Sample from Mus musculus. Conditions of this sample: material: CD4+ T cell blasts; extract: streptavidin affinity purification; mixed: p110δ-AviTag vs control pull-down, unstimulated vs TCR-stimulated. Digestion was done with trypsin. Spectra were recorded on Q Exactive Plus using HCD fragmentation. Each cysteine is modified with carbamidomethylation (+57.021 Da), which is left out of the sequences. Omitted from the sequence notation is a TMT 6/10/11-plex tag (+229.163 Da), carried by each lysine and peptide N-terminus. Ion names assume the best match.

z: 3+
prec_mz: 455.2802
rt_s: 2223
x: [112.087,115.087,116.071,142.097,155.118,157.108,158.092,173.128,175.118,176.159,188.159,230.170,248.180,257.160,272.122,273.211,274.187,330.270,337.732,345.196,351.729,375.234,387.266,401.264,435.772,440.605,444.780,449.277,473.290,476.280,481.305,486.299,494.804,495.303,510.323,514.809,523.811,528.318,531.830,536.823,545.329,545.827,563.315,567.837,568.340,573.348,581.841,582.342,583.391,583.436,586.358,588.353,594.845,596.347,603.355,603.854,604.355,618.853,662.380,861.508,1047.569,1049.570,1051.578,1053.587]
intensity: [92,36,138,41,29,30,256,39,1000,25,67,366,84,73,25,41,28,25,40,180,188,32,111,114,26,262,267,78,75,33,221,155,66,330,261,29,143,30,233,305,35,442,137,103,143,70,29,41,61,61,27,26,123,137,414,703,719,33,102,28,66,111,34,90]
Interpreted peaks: y1 175.118 | y2 274.187 | y3 375.234 | y4 476.280 | y5 563.315 | y6 662.380 | y7++ 510.323 | b1 345.196 | b2++ 351.729 | b3++ 401.264 | b4++ 444.780 | b5++ 495.303 | b6++ 545.827 | y1-H2O 157.108 | y1-NH3 158.092 | y2-NH3 257.160 | b4-H2O++ 435.772 | b5-H2O++ 486.299 | b6-H2O++ 536.823 | b7-H2O++ 586.358 | prec-H2O+++ 449.277 | imm R-NH3 112.087 | cleaved tag 230.170
Sequence: DKVSTTVR, 0.99
Modified residues: only the fixed ones | Chemical formula: C53[13C]8H108N14[15N]2O18 | Matched intensity: 49% | Bond coverage: 7 of 7 | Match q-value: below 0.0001 | Protein's organism: Mus musculus